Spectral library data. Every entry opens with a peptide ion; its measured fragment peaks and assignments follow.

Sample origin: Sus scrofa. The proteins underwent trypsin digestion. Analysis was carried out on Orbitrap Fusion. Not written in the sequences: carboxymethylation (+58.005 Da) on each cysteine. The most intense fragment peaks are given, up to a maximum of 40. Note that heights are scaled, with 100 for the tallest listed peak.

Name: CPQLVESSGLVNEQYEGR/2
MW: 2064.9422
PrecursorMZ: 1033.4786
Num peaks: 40
173.472 19
204.087 18
226.119 16 internal-PQ
232.141 14 y2
274.092 12
339.205 12 internal-PQL
369.124 25 b3-18
387.135 42 b3
472.224 34 a4
482.209 16 b4-18
500.220 65 b4
524.255 12 y4
571.298 19 a5
599.289 31 b5
652.309 12 y5
728.333 20 b6
781.343 16 y6
795.377 15
875.678 10
895.396 32 y7
923.456 9
952.474 10
953.487 10
994.462 35 y8
1024.488 11 parent-18(2+)
1024.981 18 parent-17(2+)
1062.516 13
1107.536 15 y9
1164.569 40 y10
1251.601 40 y11
1338.635 67 y12
1449.659 13 y13-18
1450.656 20 y13-17
1467.683 84 y13
1468.680 100 y13 M+1
1566.748 64 y14
1567.750 75 y14 M+1
1594.795 14
1679.793 15
1680.823 21
Reliability: firm, 99%